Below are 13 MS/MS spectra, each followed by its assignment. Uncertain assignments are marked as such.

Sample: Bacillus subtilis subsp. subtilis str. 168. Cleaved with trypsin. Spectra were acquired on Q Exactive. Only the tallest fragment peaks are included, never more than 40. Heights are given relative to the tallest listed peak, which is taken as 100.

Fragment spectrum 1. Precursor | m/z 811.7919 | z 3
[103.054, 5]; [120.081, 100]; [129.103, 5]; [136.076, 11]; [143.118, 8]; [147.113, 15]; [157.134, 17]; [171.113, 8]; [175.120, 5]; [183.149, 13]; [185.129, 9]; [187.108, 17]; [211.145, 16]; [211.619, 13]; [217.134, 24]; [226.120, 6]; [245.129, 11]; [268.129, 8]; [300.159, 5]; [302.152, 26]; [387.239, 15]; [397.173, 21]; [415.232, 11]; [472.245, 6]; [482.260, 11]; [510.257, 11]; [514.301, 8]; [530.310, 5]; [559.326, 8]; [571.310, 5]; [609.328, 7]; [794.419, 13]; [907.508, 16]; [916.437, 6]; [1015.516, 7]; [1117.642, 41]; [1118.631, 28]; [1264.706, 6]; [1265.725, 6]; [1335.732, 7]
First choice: LAPFGIVGLETAFPLLYTHFVK
P(correct): 90%
What each peak is: 120.081 (immonium F), 1117.642 (y9), 302.152 (internal PFG), 217.134 (internal PF-CO), 157.134 (a2), 211.145 (internal PL), 907.508 (y7), 147.113 (y1), 794.419 (y6), 183.149 (internal PL-CO), 245.129 (internal PF), 415.232 (internal PFGI), 136.076 (immonium Y), 185.129 (b2), 514.301 (internal PFGIV), 171.113 (internal GI), 143.118 (internal GI-CO), 559.326 (y9²⁺), 1335.732 (y11), 1264.706 (y10), 300.159 (internal GLE), 530.310 (y4), 129.103 (y1-H2O)

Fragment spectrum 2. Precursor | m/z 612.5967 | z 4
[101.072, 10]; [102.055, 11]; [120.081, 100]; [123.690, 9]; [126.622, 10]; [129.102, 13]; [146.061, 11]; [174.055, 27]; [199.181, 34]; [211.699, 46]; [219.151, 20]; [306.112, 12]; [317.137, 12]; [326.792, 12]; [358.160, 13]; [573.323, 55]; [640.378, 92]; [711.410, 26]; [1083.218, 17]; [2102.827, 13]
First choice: KPVVGIIATGTELLNVSDPLEPGK
P(correct): 60%
What each peak is: 640.378 (y6), 129.102 (y1-H2O), 102.055 (immonium E)

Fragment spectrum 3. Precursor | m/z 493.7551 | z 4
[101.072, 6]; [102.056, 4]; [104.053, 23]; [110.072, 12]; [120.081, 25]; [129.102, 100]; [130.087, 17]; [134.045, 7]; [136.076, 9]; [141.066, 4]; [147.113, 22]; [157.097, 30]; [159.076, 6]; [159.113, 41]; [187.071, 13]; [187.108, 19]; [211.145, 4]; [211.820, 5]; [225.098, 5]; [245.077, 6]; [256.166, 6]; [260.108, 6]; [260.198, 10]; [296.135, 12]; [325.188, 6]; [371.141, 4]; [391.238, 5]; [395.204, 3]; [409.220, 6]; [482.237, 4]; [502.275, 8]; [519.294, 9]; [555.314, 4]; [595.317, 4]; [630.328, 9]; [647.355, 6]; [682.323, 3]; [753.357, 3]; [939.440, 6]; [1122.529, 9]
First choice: GVVSVASHIAGTDMQQMIK
P(correct): 90%
What each peak is: 129.102 (a2), 159.113 (internal VS-CO), 157.097 (b2), 104.053 (immonium M), 147.113 (y1), 187.108 (internal VS), 130.087 (y1-NH3), 296.135 (internal ASH), 110.072 (immonium H), 260.198 (y2), 1122.529 (y10), 630.328 (y5-NH3), 519.294 (y4), 502.275 (y4-NH3), 409.220 (internal ASHI), 260.108 (internal MQ), 101.072 (immonium Q), 325.188 (b4-H2O), 159.076 (internal AS), 256.166 (b3), 647.355 (y5), 391.238 (y3), 225.098 (internal SH), 141.066 (internal AS-H2O), 395.204 (internal VASH)

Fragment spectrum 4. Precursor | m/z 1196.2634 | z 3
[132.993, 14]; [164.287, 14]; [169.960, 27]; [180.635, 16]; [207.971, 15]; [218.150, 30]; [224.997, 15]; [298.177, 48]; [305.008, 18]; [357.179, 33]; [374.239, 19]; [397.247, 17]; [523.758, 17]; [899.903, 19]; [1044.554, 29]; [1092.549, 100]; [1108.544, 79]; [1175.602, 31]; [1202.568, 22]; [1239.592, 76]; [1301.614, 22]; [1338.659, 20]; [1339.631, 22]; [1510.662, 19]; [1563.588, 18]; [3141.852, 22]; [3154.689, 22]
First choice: AARPMMTEGGSIVTLTYLGGELVMPNYNVM[Oxidation]GVAK
P(correct): 45%
Runners-up: AARPMMTEGGSIVTLTYLGGELVM[Oxidation]PNYNVMGVAK (15%)
The doubt is over which residue is modified.
What each peak is (best match): 1108.544 (y10), 1239.592 (y11), 357.179 (internal LGGE), 218.150 (y2), 1301.614 (b13), 1202.568 (b12), 1338.659 (y12), 374.239 (y4)

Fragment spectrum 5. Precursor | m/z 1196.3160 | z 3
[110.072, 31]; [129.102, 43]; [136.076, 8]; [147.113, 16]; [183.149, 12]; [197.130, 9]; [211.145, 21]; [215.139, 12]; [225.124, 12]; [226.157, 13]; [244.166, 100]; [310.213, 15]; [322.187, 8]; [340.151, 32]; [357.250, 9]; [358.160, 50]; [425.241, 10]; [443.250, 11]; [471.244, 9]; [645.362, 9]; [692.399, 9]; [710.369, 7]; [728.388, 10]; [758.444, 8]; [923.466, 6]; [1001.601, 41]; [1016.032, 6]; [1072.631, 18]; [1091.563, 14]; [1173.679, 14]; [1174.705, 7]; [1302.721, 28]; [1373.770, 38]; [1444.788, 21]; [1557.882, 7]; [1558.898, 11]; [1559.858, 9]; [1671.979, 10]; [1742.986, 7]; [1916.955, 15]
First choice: ELDIKETYVFELDLHALLAAETAPLVYTAIPK
P(correct): 99%
What each peak is: 244.166 (y2), 358.160 (b3), 129.102 (y1-H2O), 1001.601 (y9), 1373.770 (y13), 340.151 (b3-H2O), 110.072 (immonium H), 1302.721 (y12), 211.145 (internal PL), 1444.788 (y14), 1072.631 (y10), 147.113 (y1), 310.213 (internal PLV), 1916.955 (b16), 1091.563 (b9), 1173.679 (y11), 226.157 (y2-H2O), 225.124 (b2-H2O), 215.139 (a2), 183.149 (internal PL-CO), 443.250 (a4), 1558.898 (y15 isotope), 728.388 (b6), 645.362 (internal PLVYTA), 357.250 (y3), 471.244 (b4), 692.399 (y6), 322.187 (internal LHA), 136.076 (immonium Y), 1557.882 (y15), 710.369 (b6-H2O), 923.466 (b15²⁺)

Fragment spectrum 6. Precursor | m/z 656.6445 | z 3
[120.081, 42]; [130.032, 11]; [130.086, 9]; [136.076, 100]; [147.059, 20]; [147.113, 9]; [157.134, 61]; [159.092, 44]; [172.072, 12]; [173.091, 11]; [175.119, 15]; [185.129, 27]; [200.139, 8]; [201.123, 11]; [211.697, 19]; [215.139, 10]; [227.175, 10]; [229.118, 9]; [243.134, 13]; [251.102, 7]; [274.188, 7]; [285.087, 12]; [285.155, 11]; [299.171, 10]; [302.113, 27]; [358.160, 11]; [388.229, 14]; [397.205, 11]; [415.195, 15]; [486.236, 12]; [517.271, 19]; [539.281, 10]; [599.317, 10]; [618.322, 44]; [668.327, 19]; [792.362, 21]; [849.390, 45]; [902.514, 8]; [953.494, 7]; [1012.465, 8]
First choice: ALWDILEDYGC[+71.0371]TENVR
P(correct): 90%
What each peak is: 136.076 (immonium Y), 157.134 (a2), 849.390 (y7), 159.092 (immonium W), 618.322 (y5), 302.113 (internal WD), 185.129 (b2), 792.362 (y6), 517.271 (y4), 175.119 (y1), 415.195 (internal LWD), 388.229 (y3), 243.134 (internal LE), 486.236 (b4), 201.123 (internal DI-CO), 358.160 (internal LED), 227.175 (internal IL), 599.317 (b5), 215.139 (internal LE-CO), 229.118 (internal DI), 274.188 (y2)

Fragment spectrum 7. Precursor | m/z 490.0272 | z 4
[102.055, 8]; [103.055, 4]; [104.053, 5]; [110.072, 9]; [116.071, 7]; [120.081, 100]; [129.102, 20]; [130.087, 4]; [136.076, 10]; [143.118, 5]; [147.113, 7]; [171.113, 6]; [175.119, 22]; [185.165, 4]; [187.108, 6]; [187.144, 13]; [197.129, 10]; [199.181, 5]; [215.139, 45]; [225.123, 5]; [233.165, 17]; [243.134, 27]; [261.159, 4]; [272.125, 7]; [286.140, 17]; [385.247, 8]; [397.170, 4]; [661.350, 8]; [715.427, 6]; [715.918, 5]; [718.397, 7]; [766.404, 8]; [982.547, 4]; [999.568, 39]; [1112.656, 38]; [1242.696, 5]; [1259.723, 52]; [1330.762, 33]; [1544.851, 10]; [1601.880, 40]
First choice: LEIGDVAFITENRKPVR
P(correct): 99%
What each peak is: 120.081 (immonium F), 1259.723 (y10), 215.139 (a2), 1601.880 (y14), 999.568 (y8), 1112.656 (y9), 1330.762 (y11), 243.134 (b2), 175.119 (y1), 233.165 (internal FI-CO), 286.140 (internal IGD), 197.129 (internal PV), 1544.851 (y13), 385.247 (y6²⁺), 102.055 (immonium E), 272.125 (internal GDV), 171.113 (internal IG), 143.118 (internal IG-CO), 225.123 (b2-H2O), 1242.696 (y10-NH3), 261.159 (internal FI), 982.547 (y8-NH3)

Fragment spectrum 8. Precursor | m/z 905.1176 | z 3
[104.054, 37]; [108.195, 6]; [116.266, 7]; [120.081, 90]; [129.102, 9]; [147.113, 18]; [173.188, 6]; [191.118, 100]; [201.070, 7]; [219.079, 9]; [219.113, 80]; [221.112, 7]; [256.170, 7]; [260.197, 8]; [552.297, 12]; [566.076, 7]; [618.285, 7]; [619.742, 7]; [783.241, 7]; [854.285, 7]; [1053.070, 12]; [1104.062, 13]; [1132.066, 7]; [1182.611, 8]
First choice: AFMSATGTTLTHGLTNSDLLEYEIK
P(correct): 60%
What each peak is: 191.118 (a2), 120.081 (immonium F), 219.113 (b2), 104.054 (immonium M), 147.113 (y1), 552.297 (y4), 129.102 (y1-H2O), 219.079 (internal MS), 1182.611 (y22²⁺), 260.197 (y2), 201.070 (internal MS-H2O)

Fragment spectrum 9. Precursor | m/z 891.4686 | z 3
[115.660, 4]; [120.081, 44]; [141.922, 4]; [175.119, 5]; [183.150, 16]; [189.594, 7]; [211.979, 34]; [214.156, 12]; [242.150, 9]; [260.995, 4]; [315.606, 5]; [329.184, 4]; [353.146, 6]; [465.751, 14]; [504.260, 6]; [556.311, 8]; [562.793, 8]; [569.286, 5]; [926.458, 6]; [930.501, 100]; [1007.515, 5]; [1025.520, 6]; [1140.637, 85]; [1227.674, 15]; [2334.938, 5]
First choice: QISINPGDTVVFSSSPIPGNTISVSR
P(correct): 90%
What each peak is: 930.501 (y9), 1140.637 (y11), 120.081 (immonium F), 1227.674 (y12), 465.751 (y9²⁺), 214.156 (a2), 242.150 (b2), 556.311 (b5), 1025.520 (b10), 926.458 (b9), 1007.515 (b10-H2O), 175.119 (y1), 329.184 (b3)

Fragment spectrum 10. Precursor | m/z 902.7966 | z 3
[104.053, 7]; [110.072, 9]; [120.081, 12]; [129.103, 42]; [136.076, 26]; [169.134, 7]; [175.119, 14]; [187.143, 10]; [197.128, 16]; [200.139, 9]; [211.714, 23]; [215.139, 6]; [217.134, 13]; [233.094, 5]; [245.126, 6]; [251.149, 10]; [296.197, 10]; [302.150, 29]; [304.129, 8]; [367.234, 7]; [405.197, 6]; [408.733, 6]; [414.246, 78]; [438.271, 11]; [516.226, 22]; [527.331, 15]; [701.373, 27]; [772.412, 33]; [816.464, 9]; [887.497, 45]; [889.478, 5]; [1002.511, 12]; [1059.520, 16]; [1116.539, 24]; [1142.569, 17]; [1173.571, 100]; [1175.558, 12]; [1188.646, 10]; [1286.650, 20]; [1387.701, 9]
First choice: YSAKPVVAAPFGMTLGGGTEAC[+71.0371]LPAAR
P(correct): 90%
What each peak is: 1173.571 (y12), 414.246 (y4), 887.497 (b9), 772.412 (y7), 302.150 (internal PFG), 701.373 (y6), 136.076 (immonium Y), 1116.539 (y11), 1286.650 (y13), 1059.520 (y10), 197.128 (internal PV), 527.331 (y5), 175.119 (y1), 217.134 (internal PF-CO), 1002.511 (y9), 120.081 (immonium F), 438.271 (internal PVVAA), 1188.646 (b12), 187.143 (internal TL-CO), 296.197 (internal PVV), 816.464 (b8), 1387.701 (y14), 200.139 (internal AK), 304.129 (b3-H2O), 169.134 (internal PV-CO), 367.234 (internal PVVA), 104.053 (immonium M), 408.733 (b8²⁺), 215.139 (internal TL), 245.126 (internal PF), 233.094 (b2-H2O)

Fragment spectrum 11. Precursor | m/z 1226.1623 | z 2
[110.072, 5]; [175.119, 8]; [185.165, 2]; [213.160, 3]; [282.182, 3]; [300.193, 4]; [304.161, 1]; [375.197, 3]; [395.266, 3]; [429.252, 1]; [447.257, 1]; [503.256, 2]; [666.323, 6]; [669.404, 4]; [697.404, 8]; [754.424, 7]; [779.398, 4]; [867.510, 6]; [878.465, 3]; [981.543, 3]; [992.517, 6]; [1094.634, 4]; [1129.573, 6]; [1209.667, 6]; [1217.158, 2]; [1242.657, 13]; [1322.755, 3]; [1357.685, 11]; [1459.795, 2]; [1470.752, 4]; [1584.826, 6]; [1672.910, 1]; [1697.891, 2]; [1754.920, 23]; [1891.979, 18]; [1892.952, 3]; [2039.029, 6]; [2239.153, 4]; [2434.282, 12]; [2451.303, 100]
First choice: VLSLFHGINIDLHNVIYQAER
P(correct): 99%
What each peak is: 2451.303 (parent), 1754.920 (y15), 1891.979 (y16), 1242.657 (y10), 1357.685 (y11), 697.404 (b6), 175.119 (y1), 754.424 (b7), 666.323 (y5), 1584.826 (y13), 867.510 (b8), 2039.029 (y17), 1209.667 (b11), 992.517 (y8), 1129.573 (y9), 110.072 (immonium H), 779.398 (y6), 669.404 (a6), 300.193 (b3), 1094.634 (b10), 1470.752 (y12), 2239.153 (y19), 213.160 (b2), 981.543 (b9), 282.182 (b3-H2O), 878.465 (y7), 395.266 (b4-H2O), 1322.755 (b12), 375.197 (y3), 503.256 (y4), 1697.891 (y14), 1459.795 (b13), 1217.158 (parent-H2O²⁺), 185.165 (a2), 1672.910 (b15), 304.161 (y2)

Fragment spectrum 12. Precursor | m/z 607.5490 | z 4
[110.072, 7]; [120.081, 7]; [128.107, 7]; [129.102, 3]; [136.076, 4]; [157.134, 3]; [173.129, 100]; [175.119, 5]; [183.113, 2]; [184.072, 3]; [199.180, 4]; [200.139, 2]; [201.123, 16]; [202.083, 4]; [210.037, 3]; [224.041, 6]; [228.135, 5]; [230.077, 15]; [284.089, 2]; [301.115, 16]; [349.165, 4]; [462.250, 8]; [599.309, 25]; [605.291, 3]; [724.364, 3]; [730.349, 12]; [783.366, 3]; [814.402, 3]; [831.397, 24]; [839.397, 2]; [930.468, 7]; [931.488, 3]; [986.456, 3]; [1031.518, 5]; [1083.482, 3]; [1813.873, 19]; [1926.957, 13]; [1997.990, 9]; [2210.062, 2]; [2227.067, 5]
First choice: SINDAIADRPDDLTVTMHIC[+71.0371]R
P(correct): 90%
What each peak is: 173.129 (a2), 599.309 (y4), 831.397 (y6), 1813.873 (y15), 201.123 (b2), 301.115 (internal NDA), 230.077 (internal ND), 1926.957 (y16), 730.349 (y5), 1997.990 (y17), 462.250 (y3), 930.468 (y7), 110.072 (immonium H), 175.119 (y1), 1031.518 (y8), 228.135 (internal IN), 2227.067 (y19), 202.083 (internal ND-CO), 349.165 (y2), 605.291 (y15³⁺), 814.402 (y13²⁺), 183.113 (b2-H2O), 200.139 (internal IN-CO)

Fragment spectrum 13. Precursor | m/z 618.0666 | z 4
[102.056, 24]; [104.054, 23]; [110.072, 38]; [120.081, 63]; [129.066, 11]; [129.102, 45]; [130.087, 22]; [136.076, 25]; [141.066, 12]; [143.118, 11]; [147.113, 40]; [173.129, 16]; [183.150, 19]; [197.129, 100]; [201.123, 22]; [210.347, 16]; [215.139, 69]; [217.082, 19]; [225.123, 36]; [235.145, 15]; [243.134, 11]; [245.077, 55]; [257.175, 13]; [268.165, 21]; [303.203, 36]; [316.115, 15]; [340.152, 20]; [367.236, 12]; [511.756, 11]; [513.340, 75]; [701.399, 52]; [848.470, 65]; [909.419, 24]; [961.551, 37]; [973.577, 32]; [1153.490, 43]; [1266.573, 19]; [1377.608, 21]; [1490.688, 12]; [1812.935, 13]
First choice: ELDEAVDGRSEHGLLFGMPIGVK
P(correct): 90%
What each peak is: 513.340 (y5), 215.139 (a2), 848.470 (y8), 120.081 (immonium F), 245.077 (internal DE), 701.399 (y7), 129.102 (y1-H2O), 147.113 (y1), 110.072 (immonium H), 961.551 (y9), 225.123 (b2-H2O), 303.203 (y3), 102.056 (a1), 104.054 (immonium M), 130.087 (y1-NH3), 1377.608 (b13-H2O), 268.165 (internal PIG), 340.152 (b3-H2O), 217.082 (internal SE), 316.115 (internal DEA), 1812.935 (y17), 257.175 (y5²⁺), 1490.688 (b14-H2O), 367.236 (internal PIGV), 243.134 (b2)